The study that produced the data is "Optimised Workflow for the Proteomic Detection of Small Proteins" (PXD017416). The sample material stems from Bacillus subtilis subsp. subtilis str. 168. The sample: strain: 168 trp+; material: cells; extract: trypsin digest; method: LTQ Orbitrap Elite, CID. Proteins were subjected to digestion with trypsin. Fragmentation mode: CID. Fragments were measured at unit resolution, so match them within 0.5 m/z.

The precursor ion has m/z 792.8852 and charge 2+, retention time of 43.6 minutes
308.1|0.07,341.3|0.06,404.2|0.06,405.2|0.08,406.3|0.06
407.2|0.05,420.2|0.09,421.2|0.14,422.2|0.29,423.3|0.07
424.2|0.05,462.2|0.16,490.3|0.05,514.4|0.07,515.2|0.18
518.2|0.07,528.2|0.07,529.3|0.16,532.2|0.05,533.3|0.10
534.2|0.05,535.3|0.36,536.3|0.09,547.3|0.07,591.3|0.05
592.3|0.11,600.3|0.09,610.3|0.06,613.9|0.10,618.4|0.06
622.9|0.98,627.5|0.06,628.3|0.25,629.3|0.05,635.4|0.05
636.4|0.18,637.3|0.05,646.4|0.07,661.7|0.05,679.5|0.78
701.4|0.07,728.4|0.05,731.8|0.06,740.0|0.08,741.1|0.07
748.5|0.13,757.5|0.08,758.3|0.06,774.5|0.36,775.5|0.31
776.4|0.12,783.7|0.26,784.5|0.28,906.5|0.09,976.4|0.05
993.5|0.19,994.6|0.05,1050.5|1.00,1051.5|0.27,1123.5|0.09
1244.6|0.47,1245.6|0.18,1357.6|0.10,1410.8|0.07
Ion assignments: [(462.2, "y4"), (591.3, "y5"), (906.5, "y8"), (993.5, "y9"), (1050.5, "y10"), (1244.6, "y11"), (622.9, "y11^2"), (1357.6, "y12"), (341.3, "b3"), (535.3, "b4"), (592.3, "b5"), (1123.5, "b10"), (1410.8, "b13"), (613.9, "y11-H2O^2"), (518.2, "b4-NH3"), (679.5, "b6 or y12^2"), (783.7, "prec-H2O^2"), (536.3, "b4+i"), (1051.5, "y10+i"), (1245.6, "y11+i")]
Candidates, best first: {"NIIH[Carbamidomethyl]GSDSLESAER": "highly likely, 90%"}
Explained intensity: 55% | Backbone bonds with an ion: 8 of 13 | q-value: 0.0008 | Residues whose order the peaks leave open: N1-I2, D7-L9, S11-E13